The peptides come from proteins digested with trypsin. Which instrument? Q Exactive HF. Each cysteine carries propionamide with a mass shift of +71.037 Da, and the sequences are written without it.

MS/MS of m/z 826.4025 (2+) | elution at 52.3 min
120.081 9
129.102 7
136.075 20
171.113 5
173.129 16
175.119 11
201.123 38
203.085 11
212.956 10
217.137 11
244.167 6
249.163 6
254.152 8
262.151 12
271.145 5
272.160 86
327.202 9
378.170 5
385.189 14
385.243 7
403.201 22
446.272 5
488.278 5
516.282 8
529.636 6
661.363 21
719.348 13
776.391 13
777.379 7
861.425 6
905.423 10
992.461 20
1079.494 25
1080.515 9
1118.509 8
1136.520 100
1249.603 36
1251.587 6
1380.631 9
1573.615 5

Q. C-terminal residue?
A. R = arginine.

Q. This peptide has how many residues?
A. Its length is 16 residues.

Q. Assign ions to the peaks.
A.
m/z 175.119: y1+
m/z 262.151: y2+
m/z 446.272: y4+
m/z 661.363: y6+
m/z 776.391: y7+
m/z 905.423: y8+
m/z 992.461: y9+
m/z 1079.494: y10+
m/z 1136.520: y11+
m/z 1249.603: y12+
m/z 1380.631: y13+
m/z 201.123: b2+
m/z 272.160: b3+
m/z 403.201: b4+
m/z 516.282: b5+
m/z 1118.509: y11-H2O+
m/z 254.152: b3-H2O+
m/z 385.189: b4-H2O+
m/z 173.129: a2+
m/z 244.167: a3+
m/z 171.113: internal LG
m/z 203.085: internal AM

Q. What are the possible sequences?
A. SLAMLGSSEDNTALSR
Assignment confidence: confident